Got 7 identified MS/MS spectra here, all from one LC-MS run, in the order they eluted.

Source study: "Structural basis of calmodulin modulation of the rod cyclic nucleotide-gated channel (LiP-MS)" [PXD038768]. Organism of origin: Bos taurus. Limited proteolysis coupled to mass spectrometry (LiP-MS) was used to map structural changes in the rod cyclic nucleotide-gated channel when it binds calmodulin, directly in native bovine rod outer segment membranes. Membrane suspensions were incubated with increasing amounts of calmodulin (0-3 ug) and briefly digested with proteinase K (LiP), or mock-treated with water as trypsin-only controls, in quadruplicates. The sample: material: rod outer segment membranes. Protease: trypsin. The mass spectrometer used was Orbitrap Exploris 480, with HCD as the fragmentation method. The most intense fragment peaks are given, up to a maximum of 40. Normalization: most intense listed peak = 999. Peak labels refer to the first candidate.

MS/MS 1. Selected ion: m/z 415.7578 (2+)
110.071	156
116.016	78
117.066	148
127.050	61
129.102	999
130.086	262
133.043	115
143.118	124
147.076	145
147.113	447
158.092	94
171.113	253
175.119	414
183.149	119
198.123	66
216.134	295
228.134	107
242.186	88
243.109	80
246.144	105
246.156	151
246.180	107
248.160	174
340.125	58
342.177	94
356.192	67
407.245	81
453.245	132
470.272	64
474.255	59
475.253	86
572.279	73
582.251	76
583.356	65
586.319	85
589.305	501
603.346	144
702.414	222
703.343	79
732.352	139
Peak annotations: y1 +K 147.113, y2 +T 248.160, y5 +QNI 603.346, y6 +V 702.414, b4 470.272, b5 +I 583.356, y1-H2O 129.102, y1-NH3 130.086, y5-NH3 586.319, b4-NH3 453.245, precursor-NH3 2+ 407.245, internal VQN 342.177, internal QNI 356.192
Peptide call: KVQNITK - 0.99
Monoisotopic mass: 829.5022 Da
Precursor error: -1.3 ppm
Bonds covered: 5 of 6
Protein: Excitatory amino acid transporter 1 (SLC1A3, P46411)
Residues: 32-38
Species: Bos taurus
Neutral mass: 829.501 Da

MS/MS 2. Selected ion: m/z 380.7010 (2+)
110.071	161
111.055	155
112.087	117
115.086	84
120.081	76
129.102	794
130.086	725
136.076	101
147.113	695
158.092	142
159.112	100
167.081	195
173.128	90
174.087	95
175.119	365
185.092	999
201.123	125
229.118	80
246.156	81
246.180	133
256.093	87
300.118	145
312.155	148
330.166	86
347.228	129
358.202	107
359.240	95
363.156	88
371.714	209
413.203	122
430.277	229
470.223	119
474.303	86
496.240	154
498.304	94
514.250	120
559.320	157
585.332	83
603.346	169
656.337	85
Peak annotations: y1 +R 175.119, y2 +A 246.156, y3 +L 359.240, y4 +A 430.277, y5 +E 559.320, y1-NH3 158.092, a2 174.087, R-NH3 immonium 112.087
Peptide call: NSEALAR - 0.90
Monoisotopic mass: 759.3875 Da
Precursor error: -0.1 ppm
Bonds covered: 5 of 6
Neutral mass: 759.387 Da

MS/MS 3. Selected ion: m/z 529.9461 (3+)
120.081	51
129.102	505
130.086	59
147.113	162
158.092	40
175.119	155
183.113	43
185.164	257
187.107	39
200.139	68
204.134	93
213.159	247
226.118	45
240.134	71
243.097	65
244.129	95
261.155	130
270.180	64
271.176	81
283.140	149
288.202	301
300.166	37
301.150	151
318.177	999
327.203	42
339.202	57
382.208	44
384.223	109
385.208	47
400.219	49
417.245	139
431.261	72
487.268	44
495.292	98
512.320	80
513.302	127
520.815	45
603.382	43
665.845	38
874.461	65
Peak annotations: y1 +K 147.113, y9 874.461, y10 2+ +V 487.268, y13 2+ +VEE 665.845, y1-H2O 129.102, y1-NH3 130.086, y8-H2O 2+ 400.219, b2-H2O 240.134, b3-H2O 339.202
Peptide call: EKVEEVGGKEEGGLK - 0.90
Monoisotopic mass: 1586.8152 Da
Precursor error: +0.8 ppm
Bonds covered: 4 of 14
Protein: Neurofilament medium polypeptide (NEFM, O77788)
Residues: 790-804
Species: Bos taurus
Neutral mass: 1586.816 Da

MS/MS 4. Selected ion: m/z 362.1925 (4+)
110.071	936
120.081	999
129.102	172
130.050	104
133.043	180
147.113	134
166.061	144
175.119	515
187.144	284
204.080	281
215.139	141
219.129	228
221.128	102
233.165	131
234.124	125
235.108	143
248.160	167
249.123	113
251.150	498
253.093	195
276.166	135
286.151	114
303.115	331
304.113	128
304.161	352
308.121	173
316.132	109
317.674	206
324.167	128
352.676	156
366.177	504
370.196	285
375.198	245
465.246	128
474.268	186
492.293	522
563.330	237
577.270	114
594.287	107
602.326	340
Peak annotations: y1 +R 175.119, y2 +E 304.161, y3 +A 375.198, y4 +V 474.268, y5 +Q 602.326, y6 2+ +H 370.196, b2 +LH 251.150, b3 +D 366.177, b4 +V 465.246, b5 +E 594.287, y2-H2O 286.151, internal HD 253.093, H immonium 110.071
Peptide call: LHDVELHQVAER - 0.99
Monoisotopic mass: 1444.7423 Da
Precursor error: -1.0 ppm
Bonds covered: 10 of 11
Protein: Guanine nucleotide-binding protein subunit beta-5 (GNB5, A0A3S5ZPL0)
Residues: 132-143
Species: Bos taurus
Neutral mass: 1444.741 Da

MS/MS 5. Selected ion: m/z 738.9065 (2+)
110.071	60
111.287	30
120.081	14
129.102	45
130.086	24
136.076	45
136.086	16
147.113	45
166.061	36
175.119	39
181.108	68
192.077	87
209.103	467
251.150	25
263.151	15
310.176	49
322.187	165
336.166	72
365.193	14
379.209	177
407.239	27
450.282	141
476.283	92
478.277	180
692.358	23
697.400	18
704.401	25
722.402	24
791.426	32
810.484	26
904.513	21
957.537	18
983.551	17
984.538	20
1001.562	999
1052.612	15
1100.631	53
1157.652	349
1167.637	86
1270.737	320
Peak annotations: y1 +K 147.113, y2 +Y 310.176, b6 697.400, b7 +L 810.484, b9 +LE 1052.612, b10 +D 1167.637, y1-H2O 129.102, y1-NH3 130.086, Y immonium 136.076
Peptide call: LREAVQLLEDYK - 0.90
Monoisotopic mass: 1475.7984 Da
Precursor error: +0.0 ppm
Bonds covered: 5 of 11
Protein: Sidoreflexin (SFXN5, A0A3Q1MSZ0)
Residues: 60-71
Species: Bos taurus
Neutral mass: 1475.798 Da

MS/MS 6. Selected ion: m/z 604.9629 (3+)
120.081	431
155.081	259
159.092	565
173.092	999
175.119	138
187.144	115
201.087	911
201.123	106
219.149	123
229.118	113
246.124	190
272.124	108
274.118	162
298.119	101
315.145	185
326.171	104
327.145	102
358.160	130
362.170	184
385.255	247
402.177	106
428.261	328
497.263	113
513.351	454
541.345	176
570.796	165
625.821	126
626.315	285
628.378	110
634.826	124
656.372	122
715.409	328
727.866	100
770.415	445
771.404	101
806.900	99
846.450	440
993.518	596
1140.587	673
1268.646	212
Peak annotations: y1 +R 175.119, y3 +PL 385.255, y4 +K 513.351, y5 +D 628.378, y6 +S 715.409, y7 +M 846.450, y8 +F 993.518, y8 2+ 497.263, y9 +F 1140.587, y9 2+ 570.796, y10 +Q 1268.646, y10 2+ 634.826, y11 2+ +W 727.866, y13 2+ +AS 806.900, b2 +AE 201.087, b3 +A 272.124, y10-H2O 2+ 625.821, y10-NH3 2+ 626.315, a2 173.092, internal SW-CO 246.124, internal SW 274.118, internal WQ 315.145, internal SWQ 402.177, F immonium 120.081, W immonium 159.092
Peptide call: AEASWQFFMSDKPLR - 0.99
Monoisotopic mass: 1811.8665 Da
Precursor error: +0.2 ppm
Bonds covered: 12 of 14
Protein: S-arrestin (SAG, P08168)
Residues: 190-204
Species: Bos taurus
Neutral mass: 1811.867 Da

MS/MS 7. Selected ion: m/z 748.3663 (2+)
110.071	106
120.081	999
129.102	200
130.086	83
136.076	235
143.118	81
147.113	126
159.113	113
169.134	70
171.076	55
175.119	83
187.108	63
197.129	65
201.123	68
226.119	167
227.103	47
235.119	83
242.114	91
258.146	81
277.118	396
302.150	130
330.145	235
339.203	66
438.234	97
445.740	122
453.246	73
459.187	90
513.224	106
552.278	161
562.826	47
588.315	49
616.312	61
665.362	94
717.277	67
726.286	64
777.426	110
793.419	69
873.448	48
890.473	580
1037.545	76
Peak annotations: y1 +K 147.113, y3 +YQ 438.234, y4 +N 552.278, y5 +I 665.362, y6 +Q 793.419, y7 +P 890.473, y7 2+ 445.740, y8 +F 1037.545, b3 +[Gln->pyro-Glu]-QAF 330.145, b4 +E 459.187, y1-H2O 129.102, y1-NH3 130.086, y2-NH3 258.146, y7-NH3 873.448, a3 302.150, internal PQ 226.119, internal FE 277.118, internal PQI 339.203, internal PQIN 453.246, internal PQINY 616.312, F immonium 120.081, Y immonium 136.076
Peptide call: [Gln->pyro-Glu]-QAFEFPQINYQK - 0.99
Monoisotopic mass: 1494.7143 Da
Precursor error: +2.5 ppm
Bonds covered: 8 of 11
Protein: Retinoid isomerohydrolase (RPE65, Q28175)
Residues: 414-425
Species: Bos taurus
Neutral mass: 1494.718 Da